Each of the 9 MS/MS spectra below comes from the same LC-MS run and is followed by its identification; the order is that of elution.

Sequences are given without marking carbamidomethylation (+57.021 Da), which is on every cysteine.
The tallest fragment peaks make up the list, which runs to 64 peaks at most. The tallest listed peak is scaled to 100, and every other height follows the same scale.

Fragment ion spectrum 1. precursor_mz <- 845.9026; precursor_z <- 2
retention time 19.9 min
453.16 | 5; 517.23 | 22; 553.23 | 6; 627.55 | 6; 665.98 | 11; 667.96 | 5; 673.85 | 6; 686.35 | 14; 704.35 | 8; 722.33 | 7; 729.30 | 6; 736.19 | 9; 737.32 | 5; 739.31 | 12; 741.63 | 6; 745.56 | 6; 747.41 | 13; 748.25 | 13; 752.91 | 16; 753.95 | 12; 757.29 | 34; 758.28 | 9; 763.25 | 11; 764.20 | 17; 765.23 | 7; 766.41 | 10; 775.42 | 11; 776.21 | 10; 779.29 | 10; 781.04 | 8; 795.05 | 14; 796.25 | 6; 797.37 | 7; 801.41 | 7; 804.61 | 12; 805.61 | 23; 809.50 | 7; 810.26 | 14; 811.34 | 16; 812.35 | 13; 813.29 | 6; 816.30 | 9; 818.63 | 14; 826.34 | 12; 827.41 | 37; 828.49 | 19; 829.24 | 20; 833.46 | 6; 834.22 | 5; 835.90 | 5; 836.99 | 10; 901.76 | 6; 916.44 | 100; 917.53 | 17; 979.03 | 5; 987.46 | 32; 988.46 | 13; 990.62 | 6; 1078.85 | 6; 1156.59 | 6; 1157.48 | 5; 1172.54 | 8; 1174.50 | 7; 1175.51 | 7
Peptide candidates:
* SVSSGTGGAAPSSQPASSR | 90%
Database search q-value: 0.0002
Precursor neutral mass: 1689.791 Da
Peak labels: 517.23 (y5), 916.44 (y9), 987.46 (y10), 1172.54 (y13), 665.98 (y15²⁺), 752.91 (y17²⁺), 704.35 (b9), 775.42 (b10), 1174.50 (b14), 801.41 (y8-H2O), 686.35 (b9-H2O), 757.29 (b10-H2O), 1156.59 (b14-H2O), 836.99 (p-H2O²⁺), 758.28 (b10-H2O M+1), 917.53 (y9 M+1), 988.46 (y10 M+1), 1175.51 (b14 M+1)

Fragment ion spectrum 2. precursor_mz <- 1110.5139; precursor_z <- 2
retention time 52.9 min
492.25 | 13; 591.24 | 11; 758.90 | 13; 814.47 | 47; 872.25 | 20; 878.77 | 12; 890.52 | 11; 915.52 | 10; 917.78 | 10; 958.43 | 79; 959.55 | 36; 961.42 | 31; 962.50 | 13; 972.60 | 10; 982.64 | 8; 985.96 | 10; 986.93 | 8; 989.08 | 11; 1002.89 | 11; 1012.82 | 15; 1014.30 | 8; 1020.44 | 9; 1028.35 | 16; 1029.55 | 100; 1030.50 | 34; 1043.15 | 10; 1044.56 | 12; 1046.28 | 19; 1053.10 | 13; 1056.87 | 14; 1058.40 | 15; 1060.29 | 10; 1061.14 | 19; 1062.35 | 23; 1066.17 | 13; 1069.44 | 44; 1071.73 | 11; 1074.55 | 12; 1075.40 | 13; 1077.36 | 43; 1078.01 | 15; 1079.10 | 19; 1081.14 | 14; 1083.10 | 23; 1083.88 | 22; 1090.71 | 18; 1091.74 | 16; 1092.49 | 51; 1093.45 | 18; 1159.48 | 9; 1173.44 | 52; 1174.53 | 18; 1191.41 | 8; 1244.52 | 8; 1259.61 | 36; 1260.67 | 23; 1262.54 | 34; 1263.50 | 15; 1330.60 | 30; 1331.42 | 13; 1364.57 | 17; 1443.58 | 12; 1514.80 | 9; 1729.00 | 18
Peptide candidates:
* (+42.01)-SSSSSDPSLATEAPQAAVTSER | 99%
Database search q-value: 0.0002
Precursor neutral mass: 2219.013 Da
Peak labels: 492.25 (y4), 591.24 (y5), 958.43 (y9), 1029.55 (y10), 1259.61 (y12), 1330.60 (y13), 814.47 (y16²⁺), 915.52 (y18²⁺), 1046.28 (y21²⁺), 961.42 (b10), 1062.35 (b11), 1191.41 (b12), 1262.54 (b13), 1173.44 (b12-H2O), 1244.52 (b13-H2O), 872.25 (y17²⁺ or b9-H2O), 959.55 (y9 M+1), 962.50 (b10 M+1), 1030.50 (y10 M+1), 1174.53 (b12-H2O M+1), 1260.67 (y12 M+1), 1263.50 (b13 M+1), 1331.42 (y13 M+1)

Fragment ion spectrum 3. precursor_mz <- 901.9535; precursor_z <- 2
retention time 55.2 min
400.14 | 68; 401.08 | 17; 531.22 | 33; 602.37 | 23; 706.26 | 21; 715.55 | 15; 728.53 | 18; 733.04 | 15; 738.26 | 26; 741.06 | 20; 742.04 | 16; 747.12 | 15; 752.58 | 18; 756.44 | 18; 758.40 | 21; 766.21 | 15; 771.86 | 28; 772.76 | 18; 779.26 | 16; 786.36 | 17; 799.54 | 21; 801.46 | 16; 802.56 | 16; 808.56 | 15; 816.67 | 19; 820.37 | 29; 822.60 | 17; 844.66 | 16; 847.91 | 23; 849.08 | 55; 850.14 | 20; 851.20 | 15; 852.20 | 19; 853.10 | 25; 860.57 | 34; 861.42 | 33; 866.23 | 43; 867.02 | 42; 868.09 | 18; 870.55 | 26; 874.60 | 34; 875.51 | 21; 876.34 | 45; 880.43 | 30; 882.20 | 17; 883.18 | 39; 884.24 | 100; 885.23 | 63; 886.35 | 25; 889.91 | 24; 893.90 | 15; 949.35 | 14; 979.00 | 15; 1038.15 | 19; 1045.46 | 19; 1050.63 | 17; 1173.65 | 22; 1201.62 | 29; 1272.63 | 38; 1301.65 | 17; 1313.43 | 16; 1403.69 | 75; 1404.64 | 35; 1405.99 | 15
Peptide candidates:
* LFLQQQCSPVAMPQR | 99%
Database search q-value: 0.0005
Precursor neutral mass: 1801.892 Da
Peak labels: 400.14 (y3), 531.22 (y4), 1045.46 (y9), 1301.65 (y11), 715.55 (y12²⁺), 771.86 (y13²⁺), 758.40 (b6), 1201.62 (b10), 1272.63 (b11), 1403.69 (b12), 602.37 (y5 or a5), 401.08 (y3 M+1), 1404.64 (b12 M+1)

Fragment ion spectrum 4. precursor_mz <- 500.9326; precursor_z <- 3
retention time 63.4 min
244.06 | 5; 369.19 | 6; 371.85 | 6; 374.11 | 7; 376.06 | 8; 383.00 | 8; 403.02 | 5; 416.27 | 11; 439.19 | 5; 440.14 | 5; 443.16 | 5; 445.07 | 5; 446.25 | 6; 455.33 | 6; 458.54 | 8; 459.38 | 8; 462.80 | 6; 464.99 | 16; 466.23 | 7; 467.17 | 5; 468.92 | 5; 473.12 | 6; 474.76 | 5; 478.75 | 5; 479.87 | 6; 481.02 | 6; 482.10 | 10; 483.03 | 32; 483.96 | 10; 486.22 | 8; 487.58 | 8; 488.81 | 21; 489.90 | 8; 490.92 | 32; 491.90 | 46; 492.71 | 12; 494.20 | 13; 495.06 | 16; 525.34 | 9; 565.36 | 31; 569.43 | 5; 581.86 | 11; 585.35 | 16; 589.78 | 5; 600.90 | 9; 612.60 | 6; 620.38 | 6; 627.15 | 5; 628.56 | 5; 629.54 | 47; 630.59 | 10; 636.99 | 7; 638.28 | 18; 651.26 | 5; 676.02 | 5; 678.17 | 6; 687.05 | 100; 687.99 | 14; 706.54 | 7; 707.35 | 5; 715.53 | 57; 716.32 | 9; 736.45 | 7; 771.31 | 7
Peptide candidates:
* AGDGAFHFIVEIPK | 99%
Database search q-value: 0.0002
Precursor neutral mass: 1499.776 Da
Peak labels: 486.22 (y4), 585.35 (y5), 491.90 (y8²⁺), 565.36 (y9²⁺), 600.90 (y10²⁺), 687.05 (y12²⁺), 715.53 (y13²⁺), 638.28 (b7-H2O), 458.54 (y12³⁺ or b9²⁺), 629.54 (y11²⁺ or b12²⁺), 495.06 (p-H2O³⁺)

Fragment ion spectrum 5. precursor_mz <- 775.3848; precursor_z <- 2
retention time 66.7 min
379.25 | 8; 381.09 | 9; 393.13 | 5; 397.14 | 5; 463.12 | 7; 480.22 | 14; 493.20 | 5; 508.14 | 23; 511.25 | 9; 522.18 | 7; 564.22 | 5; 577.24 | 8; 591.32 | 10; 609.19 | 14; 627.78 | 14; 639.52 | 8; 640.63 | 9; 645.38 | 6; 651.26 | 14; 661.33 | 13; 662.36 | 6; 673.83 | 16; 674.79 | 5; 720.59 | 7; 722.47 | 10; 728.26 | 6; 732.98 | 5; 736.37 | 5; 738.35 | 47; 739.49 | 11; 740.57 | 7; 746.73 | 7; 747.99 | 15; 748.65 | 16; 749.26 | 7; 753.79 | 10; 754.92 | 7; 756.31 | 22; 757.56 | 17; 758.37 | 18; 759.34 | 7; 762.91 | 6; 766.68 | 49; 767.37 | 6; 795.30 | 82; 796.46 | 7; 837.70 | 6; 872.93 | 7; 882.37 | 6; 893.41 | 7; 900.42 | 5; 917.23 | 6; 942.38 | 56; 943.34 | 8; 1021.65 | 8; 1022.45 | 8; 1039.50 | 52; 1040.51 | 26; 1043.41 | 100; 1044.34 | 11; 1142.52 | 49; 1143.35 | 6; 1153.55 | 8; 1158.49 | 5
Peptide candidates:
* (-17.03)-QAITNPQNTFFGTK | 90%
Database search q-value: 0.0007
Precursor neutral mass: 1548.755 Da
Peak labels: 942.38 (y8), 1039.50 (y9), 1153.55 (y10), 577.24 (y10²⁺), 627.78 (y11²⁺), 397.14 (b4), 511.25 (b5), 736.37 (b7), 1022.45 (y9-NH3), 379.25 (b4-H2O), 493.20 (b5-H2O), 591.32 (b6-NH3), 766.68 (p-H2O²⁺), 943.34 (y8 M+1), 1040.51 (y9 M+1)

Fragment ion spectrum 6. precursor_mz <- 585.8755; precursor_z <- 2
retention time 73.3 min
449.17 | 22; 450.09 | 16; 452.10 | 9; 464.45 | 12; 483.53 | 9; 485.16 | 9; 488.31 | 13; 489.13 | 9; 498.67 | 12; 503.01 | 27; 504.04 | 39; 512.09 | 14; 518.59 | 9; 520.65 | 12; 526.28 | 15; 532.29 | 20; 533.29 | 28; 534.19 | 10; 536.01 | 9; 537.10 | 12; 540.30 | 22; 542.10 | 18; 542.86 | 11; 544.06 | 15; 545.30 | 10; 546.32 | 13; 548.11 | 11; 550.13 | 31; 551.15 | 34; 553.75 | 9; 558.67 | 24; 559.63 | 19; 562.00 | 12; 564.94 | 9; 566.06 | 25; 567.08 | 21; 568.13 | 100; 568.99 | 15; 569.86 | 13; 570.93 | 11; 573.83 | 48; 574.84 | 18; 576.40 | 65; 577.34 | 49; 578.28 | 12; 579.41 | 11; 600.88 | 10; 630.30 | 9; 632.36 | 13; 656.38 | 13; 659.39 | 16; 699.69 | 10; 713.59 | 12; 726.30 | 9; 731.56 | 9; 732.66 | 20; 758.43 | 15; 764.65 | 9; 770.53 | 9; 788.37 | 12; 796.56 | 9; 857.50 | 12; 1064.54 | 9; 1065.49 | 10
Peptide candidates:
* SLLVVLTQLGK | 90%
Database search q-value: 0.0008
Precursor neutral mass: 1169.736 Da
Peak labels: 546.32 (y5), 659.39 (y6), 758.43 (y7), 857.50 (y8), 576.40 (p-H2O²⁺)

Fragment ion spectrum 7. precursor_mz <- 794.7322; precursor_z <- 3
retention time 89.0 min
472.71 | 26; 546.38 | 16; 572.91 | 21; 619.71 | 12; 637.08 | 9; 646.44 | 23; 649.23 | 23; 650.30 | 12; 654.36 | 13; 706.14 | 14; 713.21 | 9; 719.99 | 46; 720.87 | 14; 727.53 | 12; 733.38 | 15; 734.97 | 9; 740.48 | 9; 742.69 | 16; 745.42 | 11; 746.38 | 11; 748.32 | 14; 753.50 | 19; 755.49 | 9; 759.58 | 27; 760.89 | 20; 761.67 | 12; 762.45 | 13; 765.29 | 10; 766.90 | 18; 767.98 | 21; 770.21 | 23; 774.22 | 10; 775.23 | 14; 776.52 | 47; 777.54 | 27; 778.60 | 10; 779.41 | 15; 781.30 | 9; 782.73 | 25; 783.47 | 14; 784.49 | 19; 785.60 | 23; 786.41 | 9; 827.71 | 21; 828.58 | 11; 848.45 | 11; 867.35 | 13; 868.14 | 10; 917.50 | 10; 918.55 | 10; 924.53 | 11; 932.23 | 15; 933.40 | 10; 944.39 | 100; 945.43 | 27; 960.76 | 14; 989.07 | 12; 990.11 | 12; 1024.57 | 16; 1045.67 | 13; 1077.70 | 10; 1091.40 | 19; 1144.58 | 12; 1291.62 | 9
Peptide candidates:
* LTDKDIVEMVFFPVVNEACR | 99%
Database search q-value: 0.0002
Precursor neutral mass: 2381.175 Da
Peak labels: 649.23 (y5), 748.32 (y6), 944.39 (y8), 1091.40 (y9), 546.38 (y9²⁺), 619.71 (y10²⁺), 734.97 (y12²⁺), 1144.58 (b10), 572.91 (b10²⁺), 1291.62 (b11), 646.44 (b11²⁺), 719.99 (b12²⁺), 867.35 (b15²⁺), 924.53 (b16²⁺), 989.07 (b17²⁺), 1024.57 (b18²⁺), 650.30 (y5 M+1), 945.43 (y8 M+1)

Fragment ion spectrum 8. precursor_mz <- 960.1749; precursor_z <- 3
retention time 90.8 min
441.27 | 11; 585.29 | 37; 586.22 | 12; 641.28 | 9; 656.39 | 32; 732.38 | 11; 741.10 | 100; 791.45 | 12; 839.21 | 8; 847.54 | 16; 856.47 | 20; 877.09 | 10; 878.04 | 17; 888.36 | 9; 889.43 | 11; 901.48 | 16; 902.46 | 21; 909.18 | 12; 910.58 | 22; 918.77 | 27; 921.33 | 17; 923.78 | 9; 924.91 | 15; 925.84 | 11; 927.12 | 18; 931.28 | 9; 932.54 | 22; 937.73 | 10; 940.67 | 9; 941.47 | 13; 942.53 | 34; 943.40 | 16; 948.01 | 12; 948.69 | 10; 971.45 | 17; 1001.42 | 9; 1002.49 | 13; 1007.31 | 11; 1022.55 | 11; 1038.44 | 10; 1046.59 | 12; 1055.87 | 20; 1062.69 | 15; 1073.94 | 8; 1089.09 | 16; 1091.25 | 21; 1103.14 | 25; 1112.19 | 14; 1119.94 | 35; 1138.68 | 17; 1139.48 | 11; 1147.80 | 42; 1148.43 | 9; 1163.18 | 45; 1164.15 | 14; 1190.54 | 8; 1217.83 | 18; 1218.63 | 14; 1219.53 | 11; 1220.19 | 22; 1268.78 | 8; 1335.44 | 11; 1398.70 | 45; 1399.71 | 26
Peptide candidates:
* DIIVISGGPWFNVPQGNLDSLAPAAQAK | 90%
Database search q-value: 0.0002
Precursor neutral mass: 2877.503 Da
Peak labels: 585.29 (y6), 656.39 (y7), 856.47 (y9), 971.45 (y10), 741.10 (y15²⁺), 847.54 (y17²⁺), 1062.69 (y20²⁺), 1091.25 (y21²⁺), 1119.94 (y22²⁺), 1163.18 (y23²⁺), 441.27 (b4), 641.28 (b6), 1038.44 (b10), 1398.70 (b13), 1112.19 (b21²⁺), 1147.80 (b22²⁺), 1046.59 (b20-H2O²⁺), 1103.14 (b21-H2O²⁺), 1138.68 (b22-H2O²⁺), 586.22 (y6 M+1), 1399.71 (b13 M+1)

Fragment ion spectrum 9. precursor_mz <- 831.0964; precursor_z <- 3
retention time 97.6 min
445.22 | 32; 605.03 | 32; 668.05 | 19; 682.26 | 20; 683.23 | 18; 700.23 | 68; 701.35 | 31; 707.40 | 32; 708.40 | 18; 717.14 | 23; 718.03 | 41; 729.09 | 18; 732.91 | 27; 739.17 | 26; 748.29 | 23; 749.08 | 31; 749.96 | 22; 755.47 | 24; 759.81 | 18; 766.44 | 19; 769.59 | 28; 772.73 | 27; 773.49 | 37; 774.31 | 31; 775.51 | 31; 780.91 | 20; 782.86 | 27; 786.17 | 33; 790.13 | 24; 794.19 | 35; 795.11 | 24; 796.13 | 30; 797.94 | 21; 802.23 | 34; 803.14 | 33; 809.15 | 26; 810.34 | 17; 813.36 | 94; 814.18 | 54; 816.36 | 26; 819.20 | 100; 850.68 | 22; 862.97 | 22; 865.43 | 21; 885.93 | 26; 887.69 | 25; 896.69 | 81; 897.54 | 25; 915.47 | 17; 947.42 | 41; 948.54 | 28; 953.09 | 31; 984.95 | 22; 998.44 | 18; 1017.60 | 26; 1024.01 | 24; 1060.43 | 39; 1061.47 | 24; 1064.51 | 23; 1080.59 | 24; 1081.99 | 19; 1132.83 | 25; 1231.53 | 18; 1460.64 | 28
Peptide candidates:
* ENLTEIPSTFVSIINDCIIANK | 90%
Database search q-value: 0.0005
Precursor neutral mass: 2490.267 Da
Peak labels: 445.22 (y4), 947.42 (y8), 1060.43 (y9), 896.69 (y16²⁺), 953.09 (y17²⁺), 1017.60 (y18²⁺), 700.23 (b6), 1231.53 (b11), 772.73 (b14²⁺), 1024.01 (b18²⁺), 1080.59 (b19²⁺), 682.26 (b6-H2O), 707.40 (b13-H2O²⁺), 701.35 (b6 M+1), 948.54 (y8 M+1), 1061.47 (y9 M+1)

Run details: Protease for the digest: trypsin. Fragmented by CID. Fragment tolerance: 0.5 m/z.